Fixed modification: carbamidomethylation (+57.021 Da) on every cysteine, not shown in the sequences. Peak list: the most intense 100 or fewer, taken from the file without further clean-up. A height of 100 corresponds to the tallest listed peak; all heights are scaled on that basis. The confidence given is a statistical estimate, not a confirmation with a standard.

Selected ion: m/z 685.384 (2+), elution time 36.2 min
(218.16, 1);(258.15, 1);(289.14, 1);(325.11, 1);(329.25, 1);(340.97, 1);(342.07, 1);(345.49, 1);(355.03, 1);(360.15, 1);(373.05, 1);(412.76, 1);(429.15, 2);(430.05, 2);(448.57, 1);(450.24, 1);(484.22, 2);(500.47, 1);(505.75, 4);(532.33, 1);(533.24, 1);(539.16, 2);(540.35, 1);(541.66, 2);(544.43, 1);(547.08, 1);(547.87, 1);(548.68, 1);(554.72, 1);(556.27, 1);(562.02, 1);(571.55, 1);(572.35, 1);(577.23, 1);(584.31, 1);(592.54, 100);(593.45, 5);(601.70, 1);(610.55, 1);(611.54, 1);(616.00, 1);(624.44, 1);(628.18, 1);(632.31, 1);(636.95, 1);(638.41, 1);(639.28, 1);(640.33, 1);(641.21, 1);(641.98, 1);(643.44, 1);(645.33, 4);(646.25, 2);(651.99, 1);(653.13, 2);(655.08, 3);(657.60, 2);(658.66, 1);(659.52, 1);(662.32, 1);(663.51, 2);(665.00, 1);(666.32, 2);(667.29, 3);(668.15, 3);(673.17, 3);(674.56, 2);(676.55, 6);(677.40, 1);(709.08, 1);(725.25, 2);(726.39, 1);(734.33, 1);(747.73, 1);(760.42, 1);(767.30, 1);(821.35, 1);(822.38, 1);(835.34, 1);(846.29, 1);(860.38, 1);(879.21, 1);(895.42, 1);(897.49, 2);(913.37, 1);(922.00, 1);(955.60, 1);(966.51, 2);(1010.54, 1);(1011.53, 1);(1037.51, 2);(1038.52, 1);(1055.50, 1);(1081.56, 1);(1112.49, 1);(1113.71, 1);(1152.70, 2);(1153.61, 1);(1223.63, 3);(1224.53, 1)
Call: ADPARVDTALAAAK
Posterior probability: 0.99
Modifications: none | Elemental formula: C58H100N18O20 | Calculated monoisotopic mass: 1368.7361 Da | Share of listed intensity explained: 56% | Backbone bonds with an ion: 5 of 13 | Measured neutral mass: 1368.753 Da
Interpreted peaks:
m/z 645.33: y7+
m/z 592.54: y12++
m/z 725.25: b7+
m/z 505.75: b10++
m/z 1152.70: b12+
m/z 1223.63: b13+
m/z 676.55: p-H2O++
m/z 646.25: y7+ isotope
m/z 726.39: b7+ isotope
m/z 1153.61: b12+ isotope
m/z 1224.53: b13+ isotope

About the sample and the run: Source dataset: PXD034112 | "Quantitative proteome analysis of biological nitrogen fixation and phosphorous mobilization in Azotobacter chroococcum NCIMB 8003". Sample details: organism: Azotobacter chroococcum; strain: NCIMB 8003; material: cells. The protease here was trypsin. Acquired on Orbitrap Fusion with CID. Fragments were measured at unit resolution, so match them within 0.5 m/z.